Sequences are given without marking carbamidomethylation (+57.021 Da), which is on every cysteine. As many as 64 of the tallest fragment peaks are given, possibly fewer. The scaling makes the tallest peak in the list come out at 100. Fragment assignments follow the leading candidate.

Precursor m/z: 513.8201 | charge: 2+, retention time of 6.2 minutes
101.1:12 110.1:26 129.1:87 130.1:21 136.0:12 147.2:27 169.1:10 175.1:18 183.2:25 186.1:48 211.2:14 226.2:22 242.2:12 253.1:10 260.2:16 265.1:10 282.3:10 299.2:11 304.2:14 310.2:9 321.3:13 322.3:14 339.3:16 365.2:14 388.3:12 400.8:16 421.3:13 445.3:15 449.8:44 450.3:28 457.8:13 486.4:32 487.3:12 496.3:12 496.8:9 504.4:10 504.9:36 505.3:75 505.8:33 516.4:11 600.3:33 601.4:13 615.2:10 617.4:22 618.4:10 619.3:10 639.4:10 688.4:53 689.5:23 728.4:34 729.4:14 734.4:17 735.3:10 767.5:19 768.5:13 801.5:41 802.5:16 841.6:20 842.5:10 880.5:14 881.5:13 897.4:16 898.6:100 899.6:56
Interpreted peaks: 101.1 is a1+, 129.1 is y1-H2O+, 147.2 is y1+, 226.2 is b2+, 242.2 is y2-H2O+, 260.2 is y2+, 321.3 is b3-H2O+, 322.3 is b3-NH3+, 339.3 is b3+, 388.3 is y3+, 445.3 is y4+, 449.8 is y9++, 504.9 is precursor-H2O++, 516.4 is y5+, 600.3 is y6-NH3+, 601.4 is y6-NH3+ isotope, 617.4 is y6+, 618.4 is y6+ isotope, 639.4 is b7+, 688.4 is y7+, 689.5 is y7+ isotope, 767.5 is b8+, 801.5 is y8+, 802.5 is y8+ isotope, 880.5 is b9+, 898.6 is y9+, 899.6 is y9+ isotope
Call: KPLATAGQLK - 0.99
Mods: none | Elemental formula: C46H83N13O13 | Explained intensity: 53% | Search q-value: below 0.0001 | From protein: Nucleotidyl transferase (Nmar_0541, A9A224) | Protein positions: 84-93 | Species: Nitrosopumilus maritimus | Measured neutral mass: 1025.626 Da

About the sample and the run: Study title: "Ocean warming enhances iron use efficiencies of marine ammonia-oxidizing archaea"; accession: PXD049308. Organism(s): Nitrosopumilus maritimus SCM1. Conditions of this sample: strain: SCM1; material: whole cells; medium: trace metal clean medium with 1 mM ammonia. For digestion, trypsin was used. Data were collected on Orbitrap Fusion. Fragments were measured at unit resolution, so match them within 0.5 m/z.